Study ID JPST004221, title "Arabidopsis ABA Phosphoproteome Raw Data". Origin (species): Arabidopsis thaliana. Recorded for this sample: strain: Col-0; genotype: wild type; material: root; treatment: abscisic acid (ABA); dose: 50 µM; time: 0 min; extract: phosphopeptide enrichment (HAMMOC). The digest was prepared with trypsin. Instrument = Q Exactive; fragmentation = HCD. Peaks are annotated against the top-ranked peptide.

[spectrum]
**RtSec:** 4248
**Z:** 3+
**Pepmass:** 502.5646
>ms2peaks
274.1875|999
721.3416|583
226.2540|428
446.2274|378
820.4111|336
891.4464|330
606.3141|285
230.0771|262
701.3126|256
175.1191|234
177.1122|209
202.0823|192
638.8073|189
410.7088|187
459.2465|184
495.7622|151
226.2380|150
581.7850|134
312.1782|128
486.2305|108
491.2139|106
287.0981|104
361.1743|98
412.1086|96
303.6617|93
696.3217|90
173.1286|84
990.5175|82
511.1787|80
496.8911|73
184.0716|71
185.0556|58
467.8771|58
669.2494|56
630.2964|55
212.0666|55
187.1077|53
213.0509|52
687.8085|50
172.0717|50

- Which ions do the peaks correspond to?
  721.3416	y5
446.2274	y7²⁺
820.4111	y6
891.4464	y7
606.3141	y4
230.0771	b2
175.1191	y1
202.0823	a2
638.8073	y11²⁺
410.7088	y6²⁺
459.2465	y3
495.7622	y8²⁺
581.7850	y10²⁺
312.1782	y2
287.0981	int(DNG)
361.1743	y5²⁺
303.6617	y4²⁺
696.3217	y12²⁺
990.5175	y8
496.8911	precursor-NH3³⁺
669.2494	b7-NH3
630.2964	y11-NH3²⁺
212.0666	b2-H2O
213.0509	b2-NH3
687.8085	y12-NH3²⁺
172.0717	int(NG)

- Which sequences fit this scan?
  #1 NDNGDVAVDFFHR: 99%